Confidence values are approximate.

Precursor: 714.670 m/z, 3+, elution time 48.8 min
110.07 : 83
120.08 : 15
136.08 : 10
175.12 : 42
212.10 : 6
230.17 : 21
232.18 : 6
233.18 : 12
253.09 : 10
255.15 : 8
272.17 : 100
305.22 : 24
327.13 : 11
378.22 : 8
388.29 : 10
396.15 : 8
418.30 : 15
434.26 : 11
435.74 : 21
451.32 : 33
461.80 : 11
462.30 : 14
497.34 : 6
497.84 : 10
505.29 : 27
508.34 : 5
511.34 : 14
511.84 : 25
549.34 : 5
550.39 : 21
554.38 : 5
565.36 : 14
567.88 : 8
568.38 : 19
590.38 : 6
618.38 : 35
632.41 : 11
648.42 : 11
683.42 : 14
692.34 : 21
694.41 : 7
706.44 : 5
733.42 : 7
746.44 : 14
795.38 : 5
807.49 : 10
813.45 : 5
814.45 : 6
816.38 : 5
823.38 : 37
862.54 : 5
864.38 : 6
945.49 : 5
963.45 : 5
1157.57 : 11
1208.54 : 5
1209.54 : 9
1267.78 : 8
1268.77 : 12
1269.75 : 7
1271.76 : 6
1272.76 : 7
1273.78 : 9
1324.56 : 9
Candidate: (tmtpro)-EAIHDM(ox)NFSNEDMIR
Estimated probability: 90%
Not ruled out: (tmtpro)-EAIHDMNFSNEDM(ox)IR [10%]
The peaks do not settle the modification site.
Mods: a TMTpro tag on the N-terminus and oxidation on M6 | Chemical formula: C83[13C]7H141N23[15N]2O31S2 | Theoretical neutral mass: 2140.9842 Da | Backbone bonds with an ion: 7 of 14 | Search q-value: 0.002 | Stretches of unproven order: M6-F8, S9-I14
Peak annotations under the best match: y1 175.12, y7 864.38, b1 434.26, b2 505.29, b3 618.38, b4^2 378.22, b5^2 435.74, y10-CH4SO 1208.54, a3 590.38, immonium H 110.07, immonium F 120.08, tag ion 305.22

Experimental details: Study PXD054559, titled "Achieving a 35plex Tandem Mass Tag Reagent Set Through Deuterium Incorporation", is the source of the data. The sample comes from Homo sapiens. Conditions of this sample: material: cells. Proteins were proteolysed with trypsin. Peptides were fragmented with HCD.